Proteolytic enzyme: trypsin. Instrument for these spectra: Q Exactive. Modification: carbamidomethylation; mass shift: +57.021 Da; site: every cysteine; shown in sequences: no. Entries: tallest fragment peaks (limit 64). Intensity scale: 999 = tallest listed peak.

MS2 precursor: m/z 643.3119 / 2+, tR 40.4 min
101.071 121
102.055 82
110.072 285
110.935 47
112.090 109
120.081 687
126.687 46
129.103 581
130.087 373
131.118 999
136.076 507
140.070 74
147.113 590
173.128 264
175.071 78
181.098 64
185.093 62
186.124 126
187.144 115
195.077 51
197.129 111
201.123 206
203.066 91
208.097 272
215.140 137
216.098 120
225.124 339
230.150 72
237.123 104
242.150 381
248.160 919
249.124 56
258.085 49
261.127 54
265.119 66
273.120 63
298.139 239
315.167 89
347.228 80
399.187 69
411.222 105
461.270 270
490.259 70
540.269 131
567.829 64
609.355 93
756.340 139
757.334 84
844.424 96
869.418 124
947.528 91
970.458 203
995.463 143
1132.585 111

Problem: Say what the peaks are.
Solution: {"y1": 147.113, "y2": 248.160, "y3": 411.222, "y4": 540.269, "y6": 756.340, "y7": 869.418, "y8": 970.458, "b2": 203.066, "y1-H2O": 129.103, "y1-NH3": 130.087, "y2-H2O": 230.150, "b3-H2O": 298.139, "b4-H2O": 399.187, "a2": 175.071, "immonium E": 102.055, "immonium Y": 136.076}

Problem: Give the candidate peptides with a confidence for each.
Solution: DSLTITDEYTK - confident, 99%